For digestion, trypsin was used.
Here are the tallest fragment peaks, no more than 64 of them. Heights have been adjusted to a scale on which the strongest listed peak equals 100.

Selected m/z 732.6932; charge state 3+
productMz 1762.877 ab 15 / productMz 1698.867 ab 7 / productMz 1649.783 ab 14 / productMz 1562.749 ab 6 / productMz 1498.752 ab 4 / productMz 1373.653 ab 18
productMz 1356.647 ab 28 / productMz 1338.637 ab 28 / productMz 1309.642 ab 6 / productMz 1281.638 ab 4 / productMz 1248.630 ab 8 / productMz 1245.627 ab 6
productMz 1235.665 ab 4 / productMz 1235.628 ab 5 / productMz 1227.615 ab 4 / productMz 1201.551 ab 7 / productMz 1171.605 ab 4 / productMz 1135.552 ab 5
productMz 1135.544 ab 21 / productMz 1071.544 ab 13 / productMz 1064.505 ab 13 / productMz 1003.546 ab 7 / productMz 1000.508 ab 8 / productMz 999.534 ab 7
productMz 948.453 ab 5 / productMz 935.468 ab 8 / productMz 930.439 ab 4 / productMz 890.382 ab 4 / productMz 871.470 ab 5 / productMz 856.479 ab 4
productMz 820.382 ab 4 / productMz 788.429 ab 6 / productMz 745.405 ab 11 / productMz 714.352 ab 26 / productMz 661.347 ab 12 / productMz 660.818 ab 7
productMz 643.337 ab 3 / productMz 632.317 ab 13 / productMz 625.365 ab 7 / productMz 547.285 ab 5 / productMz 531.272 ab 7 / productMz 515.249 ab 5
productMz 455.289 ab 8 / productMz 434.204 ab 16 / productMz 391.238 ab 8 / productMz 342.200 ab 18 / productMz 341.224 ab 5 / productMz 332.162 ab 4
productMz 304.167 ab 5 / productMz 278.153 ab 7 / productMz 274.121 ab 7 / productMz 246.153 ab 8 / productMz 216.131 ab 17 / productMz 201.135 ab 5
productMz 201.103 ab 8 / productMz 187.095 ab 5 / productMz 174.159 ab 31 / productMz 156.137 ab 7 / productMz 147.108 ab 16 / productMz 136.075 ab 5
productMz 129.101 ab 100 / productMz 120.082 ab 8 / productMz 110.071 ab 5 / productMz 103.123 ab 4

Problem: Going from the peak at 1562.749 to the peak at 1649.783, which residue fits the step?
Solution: The gap amounts to 87.034; the matching residue is serine (S) at residue mass 87.032.

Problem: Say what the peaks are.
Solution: 625.365 [y5], 788.429 [y6 +Y], 935.468 [y7 +M(+15.99)], 1064.505 [y8 +E], 1135.544 [y9 +A], 1248.630 [y10 +L], 1562.749 [y13 +GEQ], 1649.783 [y14 +S], 1762.877 [y15 +L], 216.131 [b2 +SK], 434.204 [b3 +W(+31.99)], 547.285 [b4 +L], 820.382 [b7 +SGE], 948.453 [b8 +Q], 531.272 [b9^2+ +L], 129.101 [y1-18], 871.470 [y7-64], 1000.508 [y8-64], 1071.544 [y9-64], 1498.752 [y13-64], 1698.867 [y15-64], 930.439 [b8-18], 342.200 [int(ELV)], 110.071 [Imm-H], 136.075 [Imm-Y]

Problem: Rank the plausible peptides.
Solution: SKW(+31.99)LSGEQLAEM(+15.99)YHELVK (prob. 90%)

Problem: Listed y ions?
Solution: y5, y6, y7, y8, y9, y10, y13, y14 and y15.